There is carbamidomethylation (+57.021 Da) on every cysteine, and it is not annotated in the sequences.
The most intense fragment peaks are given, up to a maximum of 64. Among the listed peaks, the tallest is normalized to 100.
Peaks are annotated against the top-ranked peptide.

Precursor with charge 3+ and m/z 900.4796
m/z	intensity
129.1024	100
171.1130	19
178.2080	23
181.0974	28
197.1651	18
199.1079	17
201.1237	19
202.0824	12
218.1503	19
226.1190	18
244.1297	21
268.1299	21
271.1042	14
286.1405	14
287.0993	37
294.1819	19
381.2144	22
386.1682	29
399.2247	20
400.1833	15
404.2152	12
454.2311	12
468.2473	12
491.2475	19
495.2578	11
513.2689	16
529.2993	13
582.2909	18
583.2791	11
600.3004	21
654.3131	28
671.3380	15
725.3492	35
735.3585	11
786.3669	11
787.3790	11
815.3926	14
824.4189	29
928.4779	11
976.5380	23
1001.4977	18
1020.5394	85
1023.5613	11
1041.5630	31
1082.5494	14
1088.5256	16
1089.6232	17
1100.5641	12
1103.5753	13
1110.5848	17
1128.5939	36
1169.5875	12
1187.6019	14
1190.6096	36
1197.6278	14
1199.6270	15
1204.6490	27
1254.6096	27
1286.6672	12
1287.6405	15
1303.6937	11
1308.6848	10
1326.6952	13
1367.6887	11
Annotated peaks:
- y2 +AK, 218.1503
- y4 +GE, 404.2152
- y5 +S, 491.2475
- y6 +Y, 654.3131
- y7 +A, 725.3492
- y8 +V, 824.4189
- y10 +PV, 1020.5394
- y12 +SM[Oxidation], 1254.6096
- y13 +I, 1367.6887
- b8, 976.5380
- b9 +I, 1089.6232
- b10 +D, 1204.6490
- b18^2+, 1023.5613
- y1-18, 129.1024
- y2-17, 201.1237
- y11-64, 1103.5753
- y12-64, 1190.6096
- y13-64, 1303.6937
- b5-18^2+, 294.1819
ID: KIYSIEELIDKISM[Oxidation]PVVAYSGEAK (0.99)
Elemental formula: C122H199N27O39S

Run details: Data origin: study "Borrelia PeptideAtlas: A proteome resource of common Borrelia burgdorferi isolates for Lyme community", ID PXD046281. The origin of the sample is Borreliella burgdorferi. Sample conditions: run type: fraction series; strain: B31-5A4; extract: total proteome, high pH reversed-phase fractionation; fraction: fraction 13.